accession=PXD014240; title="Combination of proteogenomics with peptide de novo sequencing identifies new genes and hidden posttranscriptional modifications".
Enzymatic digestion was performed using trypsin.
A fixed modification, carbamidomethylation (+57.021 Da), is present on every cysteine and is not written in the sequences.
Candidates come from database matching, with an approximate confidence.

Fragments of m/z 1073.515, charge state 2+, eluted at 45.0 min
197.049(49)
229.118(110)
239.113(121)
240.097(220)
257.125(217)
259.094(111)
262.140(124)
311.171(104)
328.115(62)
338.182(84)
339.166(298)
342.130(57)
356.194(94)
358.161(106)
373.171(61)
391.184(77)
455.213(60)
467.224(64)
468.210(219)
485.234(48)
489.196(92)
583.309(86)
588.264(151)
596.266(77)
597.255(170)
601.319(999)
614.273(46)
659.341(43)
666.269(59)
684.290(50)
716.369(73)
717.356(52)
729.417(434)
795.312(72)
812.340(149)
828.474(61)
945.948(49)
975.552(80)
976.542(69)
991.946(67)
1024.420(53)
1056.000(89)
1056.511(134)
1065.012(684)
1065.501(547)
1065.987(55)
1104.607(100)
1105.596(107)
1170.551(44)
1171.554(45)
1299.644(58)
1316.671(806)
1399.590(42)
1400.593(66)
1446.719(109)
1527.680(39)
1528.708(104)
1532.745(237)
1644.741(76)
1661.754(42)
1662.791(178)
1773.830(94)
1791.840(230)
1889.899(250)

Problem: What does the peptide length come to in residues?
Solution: The peptide has 18 residues.

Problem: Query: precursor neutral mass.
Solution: 2145.015 Da, obtained as 2 × (m/z − 1.00728).

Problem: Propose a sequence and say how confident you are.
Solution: QQVEESEPDEFVKPLEDK
Estimated confidence: 99%

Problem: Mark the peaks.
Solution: y2 = 262.140; y3 = 391.184; y5 = 601.319; y6 = 729.417; y7 = 828.474; y8 = 975.552; y9 = 1104.607; y11 = 1316.671; y13 = 1532.745; y16 = 1889.899; b2 = 257.125; b3 = 356.194; b4 = 485.234; b5 = 614.273; y3-H2O = 373.171; y5-H2O = 583.309; y11-NH3 = 1299.644; y14-NH3 = 1644.741; y15-NH3 = 1773.830; b2-H2O = 239.113; b2-NH3 = 240.097; b3-H2O = 338.182; b3-NH3 = 339.166; b4-H2O = 467.224; b4-NH3 = 468.210; b5-H2O = 596.266; b5-NH3 = 597.255; b6-NH3 = 684.290; b7-H2O = 812.340; b9-H2O = 1024.420; b12-H2O = 1399.590; b12-NH3 = 1400.593; b13-H2O = 1527.680; b17-NH3²⁺ = 991.946; precursor-NH3²⁺ = 1065.012; internal VE = 229.118; internal EE = 259.094; internal EPD = 342.130; internal VEE = 358.161; internal PLED = 455.213; internal PDEF = 489.196; internal PDEFV = 588.264

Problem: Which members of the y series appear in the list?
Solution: y2, y3, y5, y6, y7, y8, y9, y11, y13 and y16.

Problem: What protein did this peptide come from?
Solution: D-arabinitol 2-dehydrogenase (SMACR_06320, A0A8S8ZYX7), residues 82 to 99.